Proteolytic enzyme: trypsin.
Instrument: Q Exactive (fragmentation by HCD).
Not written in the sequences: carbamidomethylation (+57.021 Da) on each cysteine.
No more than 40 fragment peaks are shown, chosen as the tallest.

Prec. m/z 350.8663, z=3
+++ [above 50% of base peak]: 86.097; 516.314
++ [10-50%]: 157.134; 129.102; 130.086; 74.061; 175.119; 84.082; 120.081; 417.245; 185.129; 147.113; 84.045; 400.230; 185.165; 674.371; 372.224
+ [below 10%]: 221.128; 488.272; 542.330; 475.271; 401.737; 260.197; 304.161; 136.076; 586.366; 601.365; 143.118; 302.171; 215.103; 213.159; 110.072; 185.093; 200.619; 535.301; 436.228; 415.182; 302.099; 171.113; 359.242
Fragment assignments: 86.097 L/I immonium | 129.102 y1-H2O | 130.086 y1-NH3 | 74.061 y1++ | 84.082 K-NH3 immonium | 120.081 F immonium | 147.113 y1 | 84.045 E-H2O immonium | 674.371 y6 | 221.128 a2 | 475.271 y8++ | 401.737 y7++ | 260.197 y2 | 415.182 int. DGEL | 302.099 int. DGE
Possible sequences:
  TFKDGELIK | firm, 99%
Molecular formula: C48H79N11O15
Theoretical neutral mass: 1049.5757 Da
Explained intensity: 52%
Bonds covered: 5 of 8
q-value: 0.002
Precursor neutral mass: 1049.577 Da
Order not fixed by the main ion series: D4-L7